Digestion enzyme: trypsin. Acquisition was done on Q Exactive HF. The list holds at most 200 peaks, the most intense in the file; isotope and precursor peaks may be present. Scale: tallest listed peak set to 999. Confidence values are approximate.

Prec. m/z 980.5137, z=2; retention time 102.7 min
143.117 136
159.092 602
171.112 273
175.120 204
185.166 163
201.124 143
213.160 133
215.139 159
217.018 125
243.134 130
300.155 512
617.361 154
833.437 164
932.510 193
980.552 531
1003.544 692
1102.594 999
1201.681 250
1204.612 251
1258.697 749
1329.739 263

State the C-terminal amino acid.
Arginine, written R.

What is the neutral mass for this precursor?
Applying (m/z − 1.00728) × 2 yields 1959.013 Da.

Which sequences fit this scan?
* LEWSDAGVVAVTDELTVR (0.90)

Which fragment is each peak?
143.117 = internal VA-CO | 159.092 = imm. W | 171.112 = internal VA | 175.120 = y1+ | 201.124 = internal VT | 215.139 = a2+ | 243.134 = b2+ | 617.361 = y5+ | 833.437 = y7+ | 932.510 = y8+ | 1003.544 = y9+ | 1201.681 = y11+ | 1258.697 = y12+ | 1329.739 = y13+

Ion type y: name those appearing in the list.
y1, y5, y7, y8, y9, y11, y12 and y13.